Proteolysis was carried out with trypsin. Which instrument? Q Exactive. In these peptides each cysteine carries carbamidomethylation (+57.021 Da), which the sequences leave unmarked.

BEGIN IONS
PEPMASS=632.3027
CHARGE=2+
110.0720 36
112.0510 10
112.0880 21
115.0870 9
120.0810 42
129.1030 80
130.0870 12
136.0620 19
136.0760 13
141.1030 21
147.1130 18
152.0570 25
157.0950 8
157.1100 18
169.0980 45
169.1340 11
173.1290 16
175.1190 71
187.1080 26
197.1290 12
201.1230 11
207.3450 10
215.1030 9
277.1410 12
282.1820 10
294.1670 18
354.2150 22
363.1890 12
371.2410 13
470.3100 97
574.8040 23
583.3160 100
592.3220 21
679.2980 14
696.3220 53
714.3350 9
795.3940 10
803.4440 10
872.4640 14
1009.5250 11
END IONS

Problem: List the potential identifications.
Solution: RHS(ph)FADVPVR
Estimated confidence: 0.99

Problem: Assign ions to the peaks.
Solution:
110.0720 → imm H
112.0880 → imm R-NH3
120.0810 → imm F
157.1100 → y1-H2O
169.1340 → internal VP-CO
175.1190 → y1
187.1080 → internal DV-CO
197.1290 → internal VP
215.1030 → internal DV
277.1410 → b2-NH3
294.1670 → b2
354.2150 → y3-NH3
363.1890 → b3-H3PO4
371.2410 → y3
470.3100 → y4
583.3160 → p-H3PO4²⁺
696.3220 → b6-H3PO4
795.3940 → b7-H3PO4
803.4440 → y7
872.4640 → y8-H3PO4
1009.5250 → y9-H3PO4

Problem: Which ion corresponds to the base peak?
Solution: m/z 583.3160 corresponds to p-H3PO4²⁺, i.e. the whole peptide after loss of phosphoric acid.

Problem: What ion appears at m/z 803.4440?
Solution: That's y7 at m/z 803.4440, in other words the last 7 residues (FADVPVR), charge 1+.

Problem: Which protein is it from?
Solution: PSP1 domain-containing protein (NCU01777, Q1K5Q2), residues 415 to 424.

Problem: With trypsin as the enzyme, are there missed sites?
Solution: Cleavage was missed after R1, for a total of 1.